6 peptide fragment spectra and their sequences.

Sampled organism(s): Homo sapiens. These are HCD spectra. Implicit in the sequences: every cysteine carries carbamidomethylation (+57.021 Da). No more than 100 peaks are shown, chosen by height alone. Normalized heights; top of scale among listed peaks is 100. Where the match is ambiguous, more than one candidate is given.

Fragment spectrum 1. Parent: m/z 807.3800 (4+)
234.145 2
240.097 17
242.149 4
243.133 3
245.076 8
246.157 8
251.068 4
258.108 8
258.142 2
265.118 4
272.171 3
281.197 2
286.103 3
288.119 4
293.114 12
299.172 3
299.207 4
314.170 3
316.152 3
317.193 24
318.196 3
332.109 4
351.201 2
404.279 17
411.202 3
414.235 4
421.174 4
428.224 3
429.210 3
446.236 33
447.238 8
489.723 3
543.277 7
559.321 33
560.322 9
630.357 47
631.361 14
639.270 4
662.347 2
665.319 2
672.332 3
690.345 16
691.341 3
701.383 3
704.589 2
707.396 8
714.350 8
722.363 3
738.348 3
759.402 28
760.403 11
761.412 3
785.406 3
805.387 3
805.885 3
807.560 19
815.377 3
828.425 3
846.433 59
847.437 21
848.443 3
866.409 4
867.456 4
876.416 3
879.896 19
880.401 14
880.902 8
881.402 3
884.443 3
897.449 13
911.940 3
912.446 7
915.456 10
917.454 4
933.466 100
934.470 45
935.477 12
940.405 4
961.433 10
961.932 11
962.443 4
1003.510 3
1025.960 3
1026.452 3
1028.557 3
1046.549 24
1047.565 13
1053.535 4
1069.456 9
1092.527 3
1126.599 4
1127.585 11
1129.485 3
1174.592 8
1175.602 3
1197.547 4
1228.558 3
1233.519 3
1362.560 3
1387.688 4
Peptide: KVDEFPLCGHM(ox)VSDEYEQLSSEALEAAR (very likely)
Molecular formula: C137H212N36O50S2 | Precursor error: +9.7 ppm | Explained intensity: 62% | Cleavages seen: 9 of 27
Identified fragments: 240.097 (internal-EQ-H2O), 242.149 (internal-QL), 243.133 (internal-LE), 245.076 (internal-DE), 246.157 (y2), 258.108 (internal-EQ), 265.118 (internal-EY-CO), 288.119 (internal-SEA), 293.114 (internal-EY), 314.170 (internal-EAL), 317.193 (y3), 318.196 (y3 13C), 332.109 (internal-SDE), 421.174 (internal-YEQ), 428.224 (y4-H2O), 429.210 (y4-NH3), 446.236 (y4), 447.238 (y4 13C), 559.321 (y5), 560.322 (y5 13C), 630.357 (y6), 631.361 (y6 13C), 759.402 (y7), 760.403 (y7 13C), 761.412 (y7 13C2), 828.425 (y8-H2O), 846.433 (y8), 847.437 (y8 13C), 848.443 (y8 13C2), 915.456 (y9-H2O), 933.466 (y9), 934.470 (y9 13C), 935.477 (y9 13C2), 1046.549 (y10)

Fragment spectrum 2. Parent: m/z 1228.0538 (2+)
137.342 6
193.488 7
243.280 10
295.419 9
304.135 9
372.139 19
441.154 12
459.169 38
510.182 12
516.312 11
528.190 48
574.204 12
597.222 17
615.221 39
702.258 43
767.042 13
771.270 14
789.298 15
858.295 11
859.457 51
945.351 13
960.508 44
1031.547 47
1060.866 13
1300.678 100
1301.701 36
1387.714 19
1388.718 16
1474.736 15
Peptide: (ac)-AEESSSSSSSSSPTAATSQQQQLK (very likely)
Molecular formula: C96H159N29O46 | Precursor error: -2.6 ppm | Explained intensity: 72% | Cleavages seen: 9 of 23
Identified fragments: 372.139 (b3), 441.154 (b4-H2O), 459.169 (b4), 516.312 (y4), 528.190 (b5-H2O), 615.221 (b6-H2O), 702.258 (b7-H2O), 859.457 (y7), 960.508 (y8), 1031.547 (y9), 1300.678 (y12), 1387.714 (y13), 1388.718 (y13 13C), 1474.736 (y14)

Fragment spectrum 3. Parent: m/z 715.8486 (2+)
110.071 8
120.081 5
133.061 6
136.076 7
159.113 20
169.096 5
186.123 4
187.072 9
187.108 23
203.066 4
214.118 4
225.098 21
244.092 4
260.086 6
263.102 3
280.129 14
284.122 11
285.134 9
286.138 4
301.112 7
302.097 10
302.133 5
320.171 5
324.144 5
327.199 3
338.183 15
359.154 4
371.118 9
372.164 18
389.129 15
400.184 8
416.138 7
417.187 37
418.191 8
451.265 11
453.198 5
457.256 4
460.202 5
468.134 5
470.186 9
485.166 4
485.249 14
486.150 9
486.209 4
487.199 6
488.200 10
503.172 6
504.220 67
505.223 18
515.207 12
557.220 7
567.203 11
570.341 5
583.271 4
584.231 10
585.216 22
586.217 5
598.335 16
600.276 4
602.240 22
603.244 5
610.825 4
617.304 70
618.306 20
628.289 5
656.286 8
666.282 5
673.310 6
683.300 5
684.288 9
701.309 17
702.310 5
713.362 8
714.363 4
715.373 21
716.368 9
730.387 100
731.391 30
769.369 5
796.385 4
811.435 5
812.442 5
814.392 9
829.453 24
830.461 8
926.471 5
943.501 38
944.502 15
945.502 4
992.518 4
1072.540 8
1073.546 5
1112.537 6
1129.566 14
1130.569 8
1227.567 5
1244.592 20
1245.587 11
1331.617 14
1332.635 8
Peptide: VSDGENVIISHFN (near certain)
Molecular formula: C62H95N17O22 | Precursor error: -0.8 ppm | Explained intensity: 84% | Cleavages seen: 12 of 12
Identified fragments: 110.071 (imm(H)), 120.081 (imm(F)), 133.061 (y1), 159.113 (a2), 169.096 (b2-H2O), 186.123 (internal-NV-CO), 187.072 (internal-GE), 187.108 (b2), 203.066 (internal-SD), 214.118 (internal-NV), 225.098 (internal-SH), 244.092 (internal-EN), 260.086 (internal-SDG), 263.102 (y2-NH3), 280.129 (y2), 284.122 (b3-H2O), 285.134 (internal-HF), 286.138 (internal-HF 13C), 301.112 (internal-GEN), 302.097 (internal-DGE), 302.133 (b3), 320.171 (internal-ISH-H2O), 327.199 (internal-NVI), 338.183 (internal-ISH), 359.154 (b4), 372.164 (internal-SHF), 389.129 (internal-SDGE), 400.184 (internal-GENV), 416.138 (internal-DGEN), 417.187 (y3), 418.191 (y3 13C), 451.265 (internal-IISH), 460.202 (a5), 470.186 (b5-H2O), 485.249 (internal-ISHF), 486.209 (y4-H2O), 488.200 (b5), 504.220 (y4), 505.223 (y4 13C), 584.231 (b6-H2O), 585.216 (b6-NH3), 586.217 (b6-NH3 13C), 600.276 (y5-NH3), 602.240 (b6), 603.244 (b6 13C), 617.304 (y5), 618.306 (y5 13C), 673.310 (a7), 683.300 (b7-H2O), 684.288 (b7-NH3), 701.309 (b7), 702.310 (b7 13C), 713.362 (y6-NH3), 714.363 (y6-NH3 13C), 730.387 (y6), 731.391 (y6 13C), 796.385 (b8-H2O), 814.392 (b8), 829.453 (y7), 830.461 (y7 13C), 926.471 (y8-NH3), 943.501 (y8), 944.502 (y8 13C), 945.502 (y8 13C2), 1072.540 (y9), 1073.546 (y9 13C), 1112.537 (y10-NH3), 1129.566 (y10), 1130.569 (y10 13C), 1227.567 (y11-NH3), 1244.592 (y11), 1245.587 (y11 13C), 1331.617 (y12)

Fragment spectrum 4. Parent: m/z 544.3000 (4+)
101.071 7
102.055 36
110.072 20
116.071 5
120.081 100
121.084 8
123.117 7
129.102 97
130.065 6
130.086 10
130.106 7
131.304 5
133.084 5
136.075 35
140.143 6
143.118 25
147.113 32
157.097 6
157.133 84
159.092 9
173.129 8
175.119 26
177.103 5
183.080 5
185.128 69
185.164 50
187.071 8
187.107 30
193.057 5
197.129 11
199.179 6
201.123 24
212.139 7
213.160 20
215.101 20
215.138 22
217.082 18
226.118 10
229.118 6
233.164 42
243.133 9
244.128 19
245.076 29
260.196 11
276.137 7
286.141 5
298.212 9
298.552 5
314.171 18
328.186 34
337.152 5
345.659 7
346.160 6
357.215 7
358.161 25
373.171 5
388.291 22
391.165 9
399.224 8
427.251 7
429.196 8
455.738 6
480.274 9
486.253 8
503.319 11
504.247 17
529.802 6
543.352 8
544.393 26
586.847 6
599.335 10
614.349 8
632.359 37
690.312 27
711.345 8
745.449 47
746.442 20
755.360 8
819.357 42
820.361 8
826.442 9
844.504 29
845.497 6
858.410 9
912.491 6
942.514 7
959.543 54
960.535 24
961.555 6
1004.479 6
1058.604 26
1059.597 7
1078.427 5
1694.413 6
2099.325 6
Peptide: M(ox)KDLADELALVDVIEDKLK (very likely)
Molecular formula: C95H164N22O33S | Precursor error: +7.2 ppm | Explained intensity: 43% | Cleavages seen: 14 of 18
Identified fragments: 102.055 (imm(E)), 129.102 (y1-H2O), 130.086 (y1-NH3), 130.106 (y1-H2O 13C), 147.113 (y1), 212.139 (b2-CH4SO), 260.196 (y2), 276.137 (b2), 298.212 (internal-LAL), 314.171 (internal-ELA), 328.186 (internal-LVD), 345.659 (b6++), 346.160 (b6++ 13C), 357.215 (internal-KDL), 358.161 (internal-DEL), 373.171 (internal-EDK), 388.291 (y3), 391.165 (b3), 399.224 (internal-ALVD), 427.251 (internal-ELAL), 429.196 (internal-LADE), 480.274 (y8++), 486.253 (internal-IEDK), 503.319 (y4), 504.247 (b4), 529.802 (y9++), 614.349 (y5-H2O), 632.359 (y5), 690.312 (b6), 745.449 (y6), 755.360 (b7-CH4SO), 819.357 (b7), 820.361 (b7 13C), 844.504 (y7), 942.514 (y8-NH3), 959.543 (y8), 1058.604 (y9)

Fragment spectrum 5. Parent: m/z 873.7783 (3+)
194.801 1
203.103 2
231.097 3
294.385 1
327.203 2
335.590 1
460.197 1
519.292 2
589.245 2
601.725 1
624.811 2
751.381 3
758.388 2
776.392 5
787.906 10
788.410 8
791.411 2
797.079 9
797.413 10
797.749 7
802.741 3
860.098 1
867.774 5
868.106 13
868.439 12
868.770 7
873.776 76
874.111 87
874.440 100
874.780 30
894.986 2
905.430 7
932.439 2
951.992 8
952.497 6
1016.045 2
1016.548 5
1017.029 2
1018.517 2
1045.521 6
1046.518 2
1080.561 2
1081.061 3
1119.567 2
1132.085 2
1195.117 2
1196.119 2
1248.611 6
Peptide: TETQEKNTLPTKETIEQEKRSE (near certain)
Molecular formula: C108H183N31O44 | Precursor error: +3.6 ppm | Explained intensity: 96% | Cleavages seen: 13 of 21
Identified fragments: 203.103 (a2), 231.097 (b2), 327.203 (internal-PTK), 460.197 (b4), 519.292 (y4), 589.245 (b5), 624.811 (y10++), 758.388 (y6-H2O), 776.392 (y6), 787.906 (y13++), 788.410 (y13++ 13C), 797.079 (y20+++), 797.413 (y20+++ 13C), 797.749 (y20+++ 13C2), 867.774 (precursor-H2O+++), 868.106 (precursor-NH3+++), 868.439 (precursor-NH3+++ 13C), 868.770 (precursor-NH3+++ 13C2), 873.776 (precursor+++), 874.111 (precursor+++ 13C), 874.440 (precursor+++ 13C2), 874.780 (precursor+++ 13C3), 894.986 (y15++), 905.430 (y7), 932.439 (b8), 951.992 (y16++), 952.497 (y16++ 13C), 1016.045 (y17++), 1016.548 (y17++ 13C), 1018.517 (y8), 1045.521 (b9), 1046.518 (b9 13C), 1080.561 (y18++), 1081.061 (y18++ 13C), 1119.567 (y9), 1195.117 (y20++), 1248.611 (y10)

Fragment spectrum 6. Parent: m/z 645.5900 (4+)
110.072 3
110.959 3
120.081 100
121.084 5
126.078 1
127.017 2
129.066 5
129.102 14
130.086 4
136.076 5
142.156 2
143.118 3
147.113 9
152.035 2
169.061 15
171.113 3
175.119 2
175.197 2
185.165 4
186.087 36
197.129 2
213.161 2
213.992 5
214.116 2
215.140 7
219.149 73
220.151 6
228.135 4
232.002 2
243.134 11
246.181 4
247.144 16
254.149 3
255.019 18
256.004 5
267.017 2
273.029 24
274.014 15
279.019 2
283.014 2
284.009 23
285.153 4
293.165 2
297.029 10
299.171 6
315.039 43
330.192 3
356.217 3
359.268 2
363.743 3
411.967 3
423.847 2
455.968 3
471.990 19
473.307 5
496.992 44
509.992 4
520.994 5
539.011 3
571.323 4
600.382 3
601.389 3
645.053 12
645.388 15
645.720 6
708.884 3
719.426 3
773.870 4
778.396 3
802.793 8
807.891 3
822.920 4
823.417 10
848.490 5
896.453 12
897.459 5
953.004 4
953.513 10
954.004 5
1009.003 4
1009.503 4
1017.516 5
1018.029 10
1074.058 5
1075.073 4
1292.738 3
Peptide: FVGQIELFNDKSNTHEFVNLVK as its M+1 isotope (very likely)
Molecular formula: C118H180N30O35 | Explained intensity: 41% | Cleavages seen: 11 of 21
Identified fragments: 110.072 (imm(H)), 120.081 (imm(F)), 121.084 (imm(F) 13C), 129.102 (y1-H2O), 130.086 (y1-NH3), 147.113 (y1), 219.149 (a2), 220.151 (a2 13C), 246.181 (y2), 247.144 (b2), 285.153 (internal-VGQ), 299.171 (internal-GQI), 356.217 (internal-IEL), 359.268 (y3), 473.307 (y4), 778.396 (b20+++), 822.920 (y14++), 823.417 (y14++ 13C), 848.490 (y7), 896.453 (y15++), 953.004 (y16++), 953.513 (y16++ 13C), 1009.003 (y17-NH3++), 1009.503 (y17-NH3++ 13C), 1017.516 (y17++), 1074.058 (y18++)